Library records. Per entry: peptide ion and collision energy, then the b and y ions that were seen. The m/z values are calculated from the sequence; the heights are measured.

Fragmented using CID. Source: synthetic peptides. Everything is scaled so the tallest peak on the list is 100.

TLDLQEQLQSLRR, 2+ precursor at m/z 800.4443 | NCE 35
330.166: 9 (b3)
331.220: 2 (y2)
443.250: 2 (b4)
450.772: 12 (y7(2+))
515.294: 6 (y8(2+))
531.336: 2 (y4)
571.309: 2 (b5)
579.323: 4 (y9(2+))
635.865: 100 (y10(2+))
659.395: 1 (y5)
693.378: 9 (y11(2+))
700.351: 2 (b6)
713.388: 1 (b12(2+))
749.920: 4 (y12(2+))
772.479: 4 (y6)
900.537: 6 (y7)
941.494: 2 (b8)
1029.580: 1 (y8)
1425.770: 11 (b12)

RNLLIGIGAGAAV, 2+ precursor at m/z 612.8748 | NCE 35
189.123: 4 (y2)
271.151: 2 (b2)
317.182: 4 (y4)
384.235: 3 (b3)
388.219: 3 (y5)
419.269: 2 (b8(2+))
445.241: 40 (y6)
454.787: 6 (b9(2+))
483.298: 16 (b10(2+))
497.319: 45 (b4)
518.817: 66 (b11(2+))
554.335: 100 (b12(2+))
558.325: 3 (y7)
667.425: 4 (b6)
728.430: 14 (y9)
780.509: 76 (b7)
837.531: 7 (b8)
841.514: 3 (y10)
908.568: 15 (b9)
965.589: 6 (b10)
1036.626: 21 (b11)
1107.663: 2 (b12)

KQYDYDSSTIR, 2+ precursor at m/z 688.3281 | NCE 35
257.161: 7 (b2)
288.203: 2 (y2)
389.251: 8 (y3)
407.174: 4 (b6(2+))
420.224: 6 (b3)
421.206: 1 (y7(2+))
476.283: 10 (y4)
535.251: 33 (b4)
560.251: 2 (y9(2+))
563.315: 83 (y5)
624.281: 13 (y10(2+))
678.342: 27 (y6)
698.314: 2 (b5)
813.341: 36 (b6)
841.405: 72 (y7)
900.373: 2 (b7)
956.432: 44 (y8)
987.405: 1 (b8)
1088.453: 2 (b9)
1119.495: 100 (y9)
1201.537: 5 (b10)
1247.554: 53 (y10)